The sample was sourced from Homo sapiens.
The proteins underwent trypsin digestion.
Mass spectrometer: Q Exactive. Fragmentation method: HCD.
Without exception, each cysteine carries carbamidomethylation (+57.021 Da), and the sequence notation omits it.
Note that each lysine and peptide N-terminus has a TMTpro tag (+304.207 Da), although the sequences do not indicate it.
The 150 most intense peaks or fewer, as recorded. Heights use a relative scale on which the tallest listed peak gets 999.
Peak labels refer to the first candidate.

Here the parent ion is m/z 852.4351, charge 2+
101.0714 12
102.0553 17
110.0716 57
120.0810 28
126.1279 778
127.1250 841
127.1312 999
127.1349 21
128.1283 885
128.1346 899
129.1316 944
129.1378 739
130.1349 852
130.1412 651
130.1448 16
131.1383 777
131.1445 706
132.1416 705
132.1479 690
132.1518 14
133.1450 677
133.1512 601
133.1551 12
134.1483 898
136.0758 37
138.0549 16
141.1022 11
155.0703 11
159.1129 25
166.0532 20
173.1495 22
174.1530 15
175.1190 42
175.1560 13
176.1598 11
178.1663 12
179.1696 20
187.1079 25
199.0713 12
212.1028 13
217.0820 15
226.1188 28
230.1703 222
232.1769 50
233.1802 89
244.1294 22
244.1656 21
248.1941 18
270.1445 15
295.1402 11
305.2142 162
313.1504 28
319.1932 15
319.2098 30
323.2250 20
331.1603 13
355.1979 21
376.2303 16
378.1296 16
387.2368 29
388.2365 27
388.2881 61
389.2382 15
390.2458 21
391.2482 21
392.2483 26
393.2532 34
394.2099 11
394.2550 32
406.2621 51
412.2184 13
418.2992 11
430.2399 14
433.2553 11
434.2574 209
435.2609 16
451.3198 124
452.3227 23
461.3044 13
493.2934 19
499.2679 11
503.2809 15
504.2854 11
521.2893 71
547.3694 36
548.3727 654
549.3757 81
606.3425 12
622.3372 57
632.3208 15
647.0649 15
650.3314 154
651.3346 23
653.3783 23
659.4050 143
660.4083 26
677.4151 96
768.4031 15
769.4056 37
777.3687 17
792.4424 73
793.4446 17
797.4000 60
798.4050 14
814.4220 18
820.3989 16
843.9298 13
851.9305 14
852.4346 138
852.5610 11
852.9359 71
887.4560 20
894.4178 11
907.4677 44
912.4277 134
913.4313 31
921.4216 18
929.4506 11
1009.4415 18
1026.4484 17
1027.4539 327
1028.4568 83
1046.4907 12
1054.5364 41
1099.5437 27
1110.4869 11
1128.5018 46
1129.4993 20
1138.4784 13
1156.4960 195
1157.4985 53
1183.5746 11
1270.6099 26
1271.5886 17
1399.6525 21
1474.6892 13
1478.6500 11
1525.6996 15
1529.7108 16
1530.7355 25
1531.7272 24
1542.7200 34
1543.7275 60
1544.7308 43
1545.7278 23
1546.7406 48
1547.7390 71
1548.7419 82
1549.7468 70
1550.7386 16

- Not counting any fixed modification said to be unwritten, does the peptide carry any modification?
  No reportable modification.

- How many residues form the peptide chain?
  Residue count: 9.

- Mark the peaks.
  451.3198 y1 | 548.3727 y2 | 677.4151 y3 | 792.4424 y4 | 907.4677 y5 | 1054.5364 y6 | 1183.5746 y7 | 1270.6099 y8 | 434.2574 b1 | 521.2893 b2 | 650.3314 b3 | 797.4000 b4 | 912.4277 b5 | 1027.4539 b6 | 1156.4960 b7 | 659.4050 y3-H2O | 503.2809 b2-H2O | 632.3208 b3-H2O | 894.4178 b5-H2O | 1009.4415 b6-H2O | 1138.4784 b7-H2O | 406.2621 a1 | 493.2934 a2 | 622.3372 a3 | 769.4056 a4 | 1128.5018 a7 | 852.4346 parent++ | 199.0713 int SE-H2O | 217.0820 int SE | 378.1296 int FDD | 102.0553 imm(E) | 120.0810 imm(F) | 305.2142 cleaved tag | 126.1279 reporter | 127.1250 reporter | 127.1312 reporter | 127.1349 reporter | 128.1283 reporter | 128.1346 reporter | 129.1316 reporter | 129.1378 reporter | 130.1349 reporter | 130.1412 reporter | 130.1448 reporter | 131.1383 reporter | 131.1445 reporter | 132.1416 reporter | 132.1479 reporter | 132.1518 reporter | 133.1450 reporter | 133.1512 reporter | 133.1551 reporter | 134.1483 reporter | 435.2609 b1 isotope | 452.3227 y1 isotope | 504.2854 b2-H2O isotope | 549.3757 y2 isotope | 651.3346 b3 isotope | 660.4083 y3-H2O isotope | 793.4446 y4 isotope | 798.4050 b4 isotope | 852.9359 parent++ isotope | 913.4313 b5 isotope | 1028.4568 b6 isotope | 1129.4993 a7 isotope | 1157.4985 b7 isotope

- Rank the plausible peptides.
  ESEFDDEPK [0.99]